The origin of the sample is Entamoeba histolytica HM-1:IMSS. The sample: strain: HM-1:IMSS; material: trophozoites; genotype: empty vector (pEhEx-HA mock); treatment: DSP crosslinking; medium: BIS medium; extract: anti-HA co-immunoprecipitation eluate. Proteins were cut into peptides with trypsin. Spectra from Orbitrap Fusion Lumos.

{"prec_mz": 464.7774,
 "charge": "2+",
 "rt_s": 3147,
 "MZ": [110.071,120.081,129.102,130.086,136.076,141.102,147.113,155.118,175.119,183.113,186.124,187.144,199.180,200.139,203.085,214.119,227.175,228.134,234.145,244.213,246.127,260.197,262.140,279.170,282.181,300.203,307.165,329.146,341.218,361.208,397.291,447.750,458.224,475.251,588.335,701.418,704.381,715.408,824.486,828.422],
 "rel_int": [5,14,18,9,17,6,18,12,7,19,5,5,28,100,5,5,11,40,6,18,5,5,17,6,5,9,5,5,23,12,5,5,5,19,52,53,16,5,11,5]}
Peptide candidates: {"NLILNVDK": "very high, 99%"}
Formula: C41H73N11O13 | Calculated monoisotopic mass: 927.5389 Da | Precursor error: +1.4 ppm | Matched intensity: 68% | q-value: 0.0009 | Order taken from the database: N1-L2
Fragment annotation: a2 200.14 | y6 701.42 | y5 588.34 | b2 228.13 | int(LI-28) 199.18 | b3 341.22 | y4 475.25 | y1 147.11 | y1-18 129.10 | y2 262.14 | y3 361.21 | int(LI) 227.18 | y1-17 130.09 | int(NV-28) 186.12 | y4-17 458.22 | int(NV) 214.12 | int(NVD) 329.15